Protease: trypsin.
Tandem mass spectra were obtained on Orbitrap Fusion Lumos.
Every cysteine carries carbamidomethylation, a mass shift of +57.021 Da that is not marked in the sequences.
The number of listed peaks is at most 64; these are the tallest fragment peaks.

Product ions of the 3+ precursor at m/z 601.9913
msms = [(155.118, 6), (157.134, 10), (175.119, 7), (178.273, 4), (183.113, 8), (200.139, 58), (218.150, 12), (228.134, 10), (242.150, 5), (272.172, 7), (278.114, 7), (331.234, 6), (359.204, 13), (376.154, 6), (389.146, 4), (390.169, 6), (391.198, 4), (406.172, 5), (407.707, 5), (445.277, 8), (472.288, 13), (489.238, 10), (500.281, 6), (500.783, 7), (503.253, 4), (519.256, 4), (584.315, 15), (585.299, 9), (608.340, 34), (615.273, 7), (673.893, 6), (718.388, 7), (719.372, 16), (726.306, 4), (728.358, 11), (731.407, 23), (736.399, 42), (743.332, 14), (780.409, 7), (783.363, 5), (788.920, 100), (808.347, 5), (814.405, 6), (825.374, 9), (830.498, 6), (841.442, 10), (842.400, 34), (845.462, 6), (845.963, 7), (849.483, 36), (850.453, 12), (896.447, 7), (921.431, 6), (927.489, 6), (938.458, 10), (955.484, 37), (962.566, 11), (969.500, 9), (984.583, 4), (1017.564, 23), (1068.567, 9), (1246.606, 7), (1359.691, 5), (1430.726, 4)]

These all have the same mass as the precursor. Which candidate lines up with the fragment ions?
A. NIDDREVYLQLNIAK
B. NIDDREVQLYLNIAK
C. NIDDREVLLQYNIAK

The answer is NIDDREVLLQYNIAK, option C.

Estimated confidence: 99%
Peak annotations: 200.139 (a2); 218.150 (y2); 228.134 (b2); 242.150 (internal LQ); 278.114 (internal YN); 331.234 (y3); 391.198 (internal YNI); 406.172 (internal QYN); 445.277 (y4); 519.256 (internal LQYN); 608.340 (y5); 673.893 (y11²⁺); 719.372 (y6-NH3); 726.306 (b6-NH3); 731.407 (y12²⁺); 736.399 (y6); 743.332 (b6); 780.409 (y13-NH3²⁺); 788.920 (y13²⁺); 814.405 (a7); 825.374 (b7-NH3); 842.400 (b7); 845.462 (y14²⁺); 845.963 (y14²⁺+i); 849.483 (y7); 927.489 (a8); 938.458 (b8-NH3); 955.484 (b8); 962.566 (y8); 1068.567 (b9); 1359.691 (b11)